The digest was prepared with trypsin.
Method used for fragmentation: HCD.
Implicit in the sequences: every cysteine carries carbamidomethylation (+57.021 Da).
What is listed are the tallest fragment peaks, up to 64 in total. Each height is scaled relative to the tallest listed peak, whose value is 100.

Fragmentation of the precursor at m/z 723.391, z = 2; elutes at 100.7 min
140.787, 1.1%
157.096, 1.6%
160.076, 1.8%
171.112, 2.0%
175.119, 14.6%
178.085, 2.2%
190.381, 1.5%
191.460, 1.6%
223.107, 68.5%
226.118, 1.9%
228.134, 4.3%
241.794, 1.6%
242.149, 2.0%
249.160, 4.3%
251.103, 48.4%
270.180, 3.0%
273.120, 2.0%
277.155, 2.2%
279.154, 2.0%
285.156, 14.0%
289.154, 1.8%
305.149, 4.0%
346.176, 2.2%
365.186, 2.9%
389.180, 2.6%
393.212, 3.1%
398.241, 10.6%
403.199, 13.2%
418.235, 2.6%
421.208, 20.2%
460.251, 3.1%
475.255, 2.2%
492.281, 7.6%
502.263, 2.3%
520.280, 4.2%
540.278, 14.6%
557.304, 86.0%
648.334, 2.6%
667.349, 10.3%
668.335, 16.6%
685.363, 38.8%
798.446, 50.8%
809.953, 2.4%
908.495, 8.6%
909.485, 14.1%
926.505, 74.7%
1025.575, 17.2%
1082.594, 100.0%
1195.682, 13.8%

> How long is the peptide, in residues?
13 residues long.

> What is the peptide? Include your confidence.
{"SYIGVQIQPGLDR": "99%"}

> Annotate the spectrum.
157.096	GV internal
171.112	IG internal
175.119	y1
223.107	a2
226.118	QP internal
228.134	VQ internal
242.149	QI internal
249.160	YI-CO internal
251.103	b2
270.180	IGV internal
273.120	y2-NH3
277.155	YI internal
285.156	GVQ internal
346.176	b3-H2O
393.212	a4
398.241	IGVQ internal
403.199	b4-H2O
421.208	b4
460.251	y4
492.281	a5
502.263	b5-H2O
520.280	b5
540.278	y5-NH3
557.304	y5
648.334	b6
667.349	y6-H2O
668.335	y6-NH3
685.363	y6
798.446	y7
908.495	y8-H2O
909.485	y8-NH3
926.505	y8
1025.575	y9
1082.594	y10
1195.682	y11

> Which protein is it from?
Organic solvent ABC transporter substrate-binding protein (B9G79_03770, A0A1Z3N5J6, Bdellovibrio bacteriovorus), residues 299 to 311 (shared; other genes: 3).

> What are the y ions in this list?
y1, y4, y5, y6, y7, y8, y9, y10 and y11.

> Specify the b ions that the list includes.
b2, b4, b5 and b6.